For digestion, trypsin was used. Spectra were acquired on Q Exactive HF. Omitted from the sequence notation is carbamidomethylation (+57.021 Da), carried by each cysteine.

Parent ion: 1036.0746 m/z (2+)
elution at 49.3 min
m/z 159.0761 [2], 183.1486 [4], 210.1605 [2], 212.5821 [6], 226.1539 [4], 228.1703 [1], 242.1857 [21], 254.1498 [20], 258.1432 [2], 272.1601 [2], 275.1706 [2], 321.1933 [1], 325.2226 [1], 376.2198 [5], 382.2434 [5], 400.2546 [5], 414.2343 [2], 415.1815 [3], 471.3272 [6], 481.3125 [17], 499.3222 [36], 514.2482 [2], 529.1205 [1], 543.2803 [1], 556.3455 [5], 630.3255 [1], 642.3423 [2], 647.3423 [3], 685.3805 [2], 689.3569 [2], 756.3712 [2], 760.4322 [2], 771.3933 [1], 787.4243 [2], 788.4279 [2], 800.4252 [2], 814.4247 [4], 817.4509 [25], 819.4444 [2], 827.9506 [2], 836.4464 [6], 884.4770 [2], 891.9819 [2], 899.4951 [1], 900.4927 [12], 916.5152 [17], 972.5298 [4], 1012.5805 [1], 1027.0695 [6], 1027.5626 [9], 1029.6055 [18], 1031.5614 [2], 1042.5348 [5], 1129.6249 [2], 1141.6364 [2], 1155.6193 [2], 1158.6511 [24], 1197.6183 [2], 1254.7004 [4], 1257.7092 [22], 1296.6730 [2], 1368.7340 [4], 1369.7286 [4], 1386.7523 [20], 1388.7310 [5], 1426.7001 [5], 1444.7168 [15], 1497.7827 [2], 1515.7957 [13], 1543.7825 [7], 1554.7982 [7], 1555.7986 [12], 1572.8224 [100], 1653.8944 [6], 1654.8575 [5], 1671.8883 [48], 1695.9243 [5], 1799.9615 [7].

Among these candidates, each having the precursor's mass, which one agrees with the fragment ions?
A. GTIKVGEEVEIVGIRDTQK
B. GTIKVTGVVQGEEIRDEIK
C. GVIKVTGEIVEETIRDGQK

Pick A, GTIKVGEEVEIVGIRDTQK. Matching the b and y ions to the spectrum gives 27 for A, 9 for B and 3 for C.

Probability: 0.99
Annotated peaks: b2 (159.0761), int. KV (228.1703), int. IK (242.1857), b3-H2O (254.1498), y2-NH3 (258.1432), b3 (272.1601), y2 (275.1706), y3 (376.2198), b4-H2O (382.2434), b4 (400.2546), int. KVGE (414.2343), int. VGEE (415.1815), a5 (471.3272), b5-H2O (481.3125), b5 (499.3222), b6 (556.3455), y5-NH3 (630.3255), y5 (647.3423), b7 (685.3805), y6 (760.4322), y7-NH3 (800.4252), b8 (814.4247), y7 (817.4509), y15 2+ (836.4464), y16-NH3 2+ (891.9819), y8-NH3 (899.4951), y16 2+ (900.4927), y8 (916.5152), y9-NH3 (1012.5805), prec-H2O 2+ (1027.0695), prec-NH3 2+ (1027.5626), y9 (1029.6055), b10 (1042.5348), y10-NH3 (1141.6364), b11 (1155.6193), y10 (1158.6511), b12 (1254.7004), y11 (1257.7092), y12-H2O (1368.7340), y12-NH3 (1369.7286), y12 (1386.7523), y13-H2O (1497.7827), y13 (1515.7957), y14-H2O (1554.7982), y14-NH3 (1555.7986), y14 (1572.8224), y15-H2O (1653.8944), y15-NH3 (1654.8575), y15 (1671.8883), b16 (1695.9243), y16 (1799.9615)